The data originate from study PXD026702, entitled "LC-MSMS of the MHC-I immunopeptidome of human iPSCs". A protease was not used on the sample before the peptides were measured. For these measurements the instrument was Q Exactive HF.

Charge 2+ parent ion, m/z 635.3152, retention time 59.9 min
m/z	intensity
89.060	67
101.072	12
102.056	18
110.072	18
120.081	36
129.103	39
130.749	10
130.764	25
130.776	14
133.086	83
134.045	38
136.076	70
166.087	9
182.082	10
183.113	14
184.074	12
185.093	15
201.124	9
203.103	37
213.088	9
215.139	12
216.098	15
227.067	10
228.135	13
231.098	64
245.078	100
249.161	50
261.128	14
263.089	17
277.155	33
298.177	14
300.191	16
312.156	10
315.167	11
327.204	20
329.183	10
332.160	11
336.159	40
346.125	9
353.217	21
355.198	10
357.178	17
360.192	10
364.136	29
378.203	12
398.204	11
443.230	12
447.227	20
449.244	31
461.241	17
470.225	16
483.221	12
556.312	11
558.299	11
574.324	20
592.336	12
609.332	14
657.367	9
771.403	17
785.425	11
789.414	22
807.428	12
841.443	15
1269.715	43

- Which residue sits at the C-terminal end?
  The residue is aspartate (D).

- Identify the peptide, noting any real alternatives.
  YLTTLSQVTED, 99%

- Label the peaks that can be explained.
  134.045 y1+, 263.089 y2+, 364.136 y3+, 277.155 b2+, 378.203 b3+, 592.336 b5+, 807.428 b7+, 245.078 y2-H2O+, 346.125 y3-H2O+, 360.192 b3-H2O+, 461.241 b4-H2O+, 574.324 b5-H2O+, 789.414 b7-H2O+, 249.161 a2+, 315.167 internal SQV, 329.183 internal LSQ, 101.072 Imm-Q, 102.056 Imm-E, 136.076 Imm-Y

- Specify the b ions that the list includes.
  b2, b3, b5 and b7.

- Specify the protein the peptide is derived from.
  Squalene synthase (FDFT1, P37268), residues 400 to 410.

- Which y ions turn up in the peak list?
  y1, y2 and y3.